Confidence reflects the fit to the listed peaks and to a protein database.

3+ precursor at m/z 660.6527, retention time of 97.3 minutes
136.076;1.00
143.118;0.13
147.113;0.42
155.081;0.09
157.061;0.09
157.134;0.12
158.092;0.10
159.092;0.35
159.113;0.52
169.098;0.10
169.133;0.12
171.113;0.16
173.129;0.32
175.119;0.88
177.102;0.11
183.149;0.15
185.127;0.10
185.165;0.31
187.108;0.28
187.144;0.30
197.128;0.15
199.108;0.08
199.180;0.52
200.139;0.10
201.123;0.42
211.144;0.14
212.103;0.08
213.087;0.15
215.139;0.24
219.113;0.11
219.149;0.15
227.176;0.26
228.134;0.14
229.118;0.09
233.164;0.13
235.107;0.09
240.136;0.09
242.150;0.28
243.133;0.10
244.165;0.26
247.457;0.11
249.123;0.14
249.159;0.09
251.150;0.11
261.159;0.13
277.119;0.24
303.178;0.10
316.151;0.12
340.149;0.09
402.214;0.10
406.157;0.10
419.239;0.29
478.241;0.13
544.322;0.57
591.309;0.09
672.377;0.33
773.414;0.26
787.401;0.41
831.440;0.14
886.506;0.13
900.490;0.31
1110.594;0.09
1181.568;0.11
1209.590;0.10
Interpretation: SVEFEEMDILDQGALQR [0.99]
Mods: none | Chemical formula: C84H134N22O31S | Share of listed intensity explained: 30% | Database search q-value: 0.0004 | Protein match: UDP-glucose 4-epimerase (GALE, Q14376) | Residues: 59-75 | Protein's organism: Homo sapiens | Measured neutral mass: 1978.936 Da
Labelled peaks:
158.092 y1-NH3
159.113 a2
169.098 b2-H2O
175.119 y1
187.108 b2
242.150 internal-GAL
303.178 y2
316.151 b3
544.322 y5
672.377 y6
787.401 y7
900.490 y8
1110.594 y10-H2O

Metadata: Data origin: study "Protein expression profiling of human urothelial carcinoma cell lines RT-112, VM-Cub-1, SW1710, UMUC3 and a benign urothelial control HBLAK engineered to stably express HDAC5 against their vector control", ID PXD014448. The specimen is from Homo sapiens. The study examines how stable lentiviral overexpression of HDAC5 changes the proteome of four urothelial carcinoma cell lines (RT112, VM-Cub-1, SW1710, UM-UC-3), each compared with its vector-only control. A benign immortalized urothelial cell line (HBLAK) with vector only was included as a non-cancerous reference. The sample: strain: UM-UC-3; material: cultured cells; genotype: HDAC5 overexpression (lentiviral); health: urothelial carcinoma; medium: DMEM GlutaMAX with 10% fetal calf serum. Digestion enzyme: trypsin. Acquired on Q Exactive with HCD.